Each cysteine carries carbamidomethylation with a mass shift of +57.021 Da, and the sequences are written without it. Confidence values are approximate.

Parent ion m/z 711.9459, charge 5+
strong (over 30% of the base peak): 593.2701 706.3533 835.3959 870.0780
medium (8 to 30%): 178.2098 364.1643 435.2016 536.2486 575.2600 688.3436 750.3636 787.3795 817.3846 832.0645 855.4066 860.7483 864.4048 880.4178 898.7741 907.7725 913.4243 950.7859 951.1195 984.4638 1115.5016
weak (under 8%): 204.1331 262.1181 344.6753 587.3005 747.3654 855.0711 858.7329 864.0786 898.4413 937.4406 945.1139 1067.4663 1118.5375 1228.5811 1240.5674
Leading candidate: KSEIEYYAMLAK[+114.0429]TGVHHYSGNNIELGTACGK
ID confidence: firm, 99%
Competing matches: -
Molecular formula: C154H239N43O50S2
Monoisotopic mass: 3554.6922 Da
Precursor mass error: +0.2 ppm
Explained intensity: 76%
From protein: Large ribosomal subunit protein eL30 (RPL30, P62888)
Location: 57-87
Order not fixed by the main ion series: K1-E5, A11-Y18, S19-N21, G30-K31
Peak annotations:
204.13,y2
344.68,y7-H2O^2
364.16,y3
435.20,y4
536.25,y5
575.26,y6-H2O
587.30,b5
593.27,y6
688.34,y7-H2O
706.35,y7
750.36,b6
817.38,y8-H2O
832.06,b21^3
835.40,y8
870.08,b22^3
907.77,b23^3
913.42,b7
950.79,b24^3
951.12,b24^3+i
984.46,b8
1115.50,b9
1118.54,b18^2
1228.58,b10

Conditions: Organism: Homo sapiens. The sample: strain: HEK293T; material: cells; genotype: mysterin RING finger and ATPase mutant (H4014N/K2426A/K2775A) overexpression; extract: K-ε-GG ubiquitin remnant peptide enrichment. The sample was digested using trypsin. The fragmentation method was HCD, and the measurements were made on Orbitrap Fusion Lumos.